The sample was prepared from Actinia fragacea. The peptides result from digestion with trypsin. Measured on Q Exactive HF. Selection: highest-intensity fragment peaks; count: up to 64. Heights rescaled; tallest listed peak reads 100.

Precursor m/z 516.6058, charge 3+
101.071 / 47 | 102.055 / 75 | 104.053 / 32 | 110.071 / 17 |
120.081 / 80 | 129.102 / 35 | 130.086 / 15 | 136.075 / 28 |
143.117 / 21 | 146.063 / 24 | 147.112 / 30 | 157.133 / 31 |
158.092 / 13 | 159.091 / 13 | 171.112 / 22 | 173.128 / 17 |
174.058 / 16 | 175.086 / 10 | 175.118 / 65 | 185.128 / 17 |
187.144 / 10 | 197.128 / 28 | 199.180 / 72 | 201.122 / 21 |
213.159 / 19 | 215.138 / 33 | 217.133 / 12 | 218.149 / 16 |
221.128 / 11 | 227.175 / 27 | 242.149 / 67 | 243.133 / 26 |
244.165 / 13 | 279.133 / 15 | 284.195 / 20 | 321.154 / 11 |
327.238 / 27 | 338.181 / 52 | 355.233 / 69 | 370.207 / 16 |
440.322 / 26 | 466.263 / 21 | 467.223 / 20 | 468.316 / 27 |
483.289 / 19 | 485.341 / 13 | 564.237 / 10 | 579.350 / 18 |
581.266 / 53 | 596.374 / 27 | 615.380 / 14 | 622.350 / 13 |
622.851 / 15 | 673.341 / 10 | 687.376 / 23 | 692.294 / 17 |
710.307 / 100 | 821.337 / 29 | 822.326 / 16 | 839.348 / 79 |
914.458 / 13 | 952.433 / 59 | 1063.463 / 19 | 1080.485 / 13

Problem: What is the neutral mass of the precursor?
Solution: 1546.796 Da, calculated as (m/z − 1.00728) × 3.

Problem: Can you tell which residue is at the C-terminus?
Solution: Arginine, written R.

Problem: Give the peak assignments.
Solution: {"y(1)": 175.118, "y(2)": 338.181, "y(3)": 467.223, "y(4)": 581.266, "y(5)": 710.307, "y(6)": 839.348, "y(7)": 952.433, "y(8)": 1080.485, "b(2)": 227.175, "b(3)": 284.195, "b(4)": 355.233, "b(5)": 468.316, "b(6)": 596.374, "y(1)-NH3": 158.092, "y(2)-NH3": 321.154, "y(4)-NH3": 564.237, "y(5)-H2O": 692.294, "y(6)-H2O": 821.337, "y(6)-NH3": 822.326, "y(8)-NH3": 1063.463, "b(6)-NH3": 579.350, "a(2)": 199.180, "a(4)": 327.238, "a(5)": 440.322, "int(LG-CO)": 143.117, "int(AL-CO)": 157.133, "int(LG)": 171.112, "int(AL)": 185.128, "int(LE-CO)": 215.138, "int(LQ)": 242.149, "int(LE)": 243.133, "int(GALQ)": 370.207, "imm(Q)": 101.071, "imm(E)": 102.055, "imm(Y)": 136.075}

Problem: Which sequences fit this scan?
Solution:
1. LLGALQLEENEYR (0.99)

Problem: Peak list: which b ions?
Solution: b2, b3, b4, b5 and b6.

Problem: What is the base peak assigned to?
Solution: Identity of m/z 710.307: y(5) - the last 5 residues (ENEYR), charge 1+.

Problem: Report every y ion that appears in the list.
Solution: y1, y2, y3, y4, y5, y6, y7 and y8.

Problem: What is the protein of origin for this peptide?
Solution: Myosin heavy chain, striated muscle-like isoform X1 (LOC116299520, A0A6P8IE54, Actinia tenebrosa), residues 735 to 747.